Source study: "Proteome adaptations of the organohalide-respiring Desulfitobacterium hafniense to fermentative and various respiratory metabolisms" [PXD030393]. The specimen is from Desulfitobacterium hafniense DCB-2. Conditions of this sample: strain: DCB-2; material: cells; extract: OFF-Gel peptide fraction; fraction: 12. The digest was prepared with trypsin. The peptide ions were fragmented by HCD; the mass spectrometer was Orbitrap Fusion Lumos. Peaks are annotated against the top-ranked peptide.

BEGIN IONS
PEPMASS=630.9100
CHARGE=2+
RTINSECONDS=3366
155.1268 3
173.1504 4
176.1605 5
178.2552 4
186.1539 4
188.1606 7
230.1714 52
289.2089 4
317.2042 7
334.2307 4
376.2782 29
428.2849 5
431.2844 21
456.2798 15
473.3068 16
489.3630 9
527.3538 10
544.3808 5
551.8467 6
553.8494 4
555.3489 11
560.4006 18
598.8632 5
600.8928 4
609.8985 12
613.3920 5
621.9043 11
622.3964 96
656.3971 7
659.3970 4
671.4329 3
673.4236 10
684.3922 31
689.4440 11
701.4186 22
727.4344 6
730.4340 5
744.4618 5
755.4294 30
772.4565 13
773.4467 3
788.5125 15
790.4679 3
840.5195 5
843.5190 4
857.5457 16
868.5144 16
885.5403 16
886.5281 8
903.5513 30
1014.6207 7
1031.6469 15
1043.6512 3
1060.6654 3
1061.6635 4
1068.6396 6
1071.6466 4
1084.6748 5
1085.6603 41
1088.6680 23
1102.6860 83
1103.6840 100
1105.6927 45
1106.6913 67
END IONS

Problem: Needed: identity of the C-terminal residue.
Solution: Lysine [K].

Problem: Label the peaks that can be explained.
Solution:
mz,ion
376.2782,y1 +K[+229.1629]
489.3630,y2 +I
560.4006,y3 +A
689.4440,y4 +E
788.5125,y5 +V
317.2042,b1 +[+229.1629]-S
473.3068,b2 +R
701.4186,b4 +VE
772.4565,b5 +A
885.5403,b6 +I
671.4329,y4-H2O
456.2798,b2-NH3
555.3489,b3-NH3
684.3922,b4-NH3
755.4294,b5-NH3
868.5144,b6-NH3
289.2089,a1
544.3808,a3
673.4236,a4
744.4618,a5
857.5457,a6
621.9043,precursor-H2O^2+
622.3964,precursor-NH3^2+
230.1714,intact tag

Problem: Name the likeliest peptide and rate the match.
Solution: [+229.1629]-SRVEAIK[+229.1629] (prob. 99%)

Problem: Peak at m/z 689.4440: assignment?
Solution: Identity of m/z 689.4440: y4 - the last 4 residues (EAIK), charge 1+.

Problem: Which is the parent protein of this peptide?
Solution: Chaperonin GroEL (groEL, B8FNT7), residues 342 to 348.

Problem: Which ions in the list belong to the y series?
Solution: y1, y2, y3, y4 and y5.

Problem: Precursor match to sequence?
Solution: The theoretical m/z is 630.9056, which gives an error of +6.9 ppm.